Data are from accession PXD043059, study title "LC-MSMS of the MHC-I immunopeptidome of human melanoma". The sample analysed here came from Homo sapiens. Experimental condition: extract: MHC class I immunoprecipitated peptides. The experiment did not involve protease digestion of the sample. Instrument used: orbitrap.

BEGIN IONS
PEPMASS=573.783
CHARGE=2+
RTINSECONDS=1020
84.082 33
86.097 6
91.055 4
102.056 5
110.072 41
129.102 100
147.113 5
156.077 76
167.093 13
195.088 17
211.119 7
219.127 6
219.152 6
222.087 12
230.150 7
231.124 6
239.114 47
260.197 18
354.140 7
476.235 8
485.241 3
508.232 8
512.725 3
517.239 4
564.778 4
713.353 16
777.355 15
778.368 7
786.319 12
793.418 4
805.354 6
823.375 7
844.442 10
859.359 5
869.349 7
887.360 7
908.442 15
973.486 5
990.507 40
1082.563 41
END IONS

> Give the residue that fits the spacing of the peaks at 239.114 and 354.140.
The step is 115.026; aspartate (D) has residue mass 115.027 and matches it.

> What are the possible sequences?
THDREM(ox)TKL
Posterior probability: 99%

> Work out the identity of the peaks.
- 84.082: imm. K-NH3
- 86.097: imm. L/I
- 102.056: imm. E
- 110.072: imm. H
- 211.119: a2
- 239.114: b2
- 260.197: y2
- 354.140: b3
- 508.232: b8^2
- 564.778: p-H2O^2
- 786.319: b6
- 793.418: y6
- 869.349: b7-H2O
- 887.360: b7
- 908.442: y7

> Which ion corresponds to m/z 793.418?
The peak at m/z 793.418 is y6: the last 6 residues (REMTKL), charge 1+.